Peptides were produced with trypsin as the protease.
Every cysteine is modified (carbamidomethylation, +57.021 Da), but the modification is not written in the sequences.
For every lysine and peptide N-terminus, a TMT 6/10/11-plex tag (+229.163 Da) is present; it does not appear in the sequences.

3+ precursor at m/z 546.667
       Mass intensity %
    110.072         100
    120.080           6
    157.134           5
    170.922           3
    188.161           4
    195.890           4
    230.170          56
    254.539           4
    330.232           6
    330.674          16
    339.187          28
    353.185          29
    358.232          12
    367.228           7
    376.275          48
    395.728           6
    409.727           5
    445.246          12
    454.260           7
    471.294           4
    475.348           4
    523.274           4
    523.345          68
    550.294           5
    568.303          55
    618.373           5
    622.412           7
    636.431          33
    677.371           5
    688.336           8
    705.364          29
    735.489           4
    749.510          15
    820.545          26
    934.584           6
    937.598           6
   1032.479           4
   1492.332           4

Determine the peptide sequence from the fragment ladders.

The neutral mass calculated from the precursor m/z 546.667 and charge 3+ is 1636.979 Da.

y series, read from the C-terminus, beginning at water plus a proton (19.018):
y1 376.275: +357.257 = K(+229.16)
y2 523.345: +147.070 = F
y3 636.431: +113.086 = L/I
y4 749.510: +113.079 = L/I
y5 820.545: +71.035 = A
Interval from the last y ion to the full peptide (MH+): 817.44 = a stretch of undetermined residues

b fragments, read from the N-terminus, starting with one proton (1.007):
b1 367.228: +366.221 = H with the terminal +229.16
b2 454.260: +87.032 = S
b3 568.303: +114.043 = N
b4 705.364: +137.061 = H

The complement of y 820.545 lies 113.08 from b 705.364: L/I

The match is the peptide HSNHLALIFK. Its calculated mass is 1636.982 Da. Telling L from I takes more than these masses.

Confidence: confident, 99%
Assigned peaks: 110.072 -> H immonium, 120.080 -> F immonium, 230.170 -> cleaved tag, 353.185 -> b4²⁺, 367.228 -> b1, 376.275 -> y1, 409.727 -> b5²⁺, 445.246 -> b6²⁺, 454.260 -> b2, 523.345 -> y2, 550.294 -> b3-H2O, 568.303 -> b3, 636.431 -> y3, 677.371 -> a4, 688.336 -> b4-NH3, 705.364 -> b4, 749.510 -> y4, 820.545 -> y5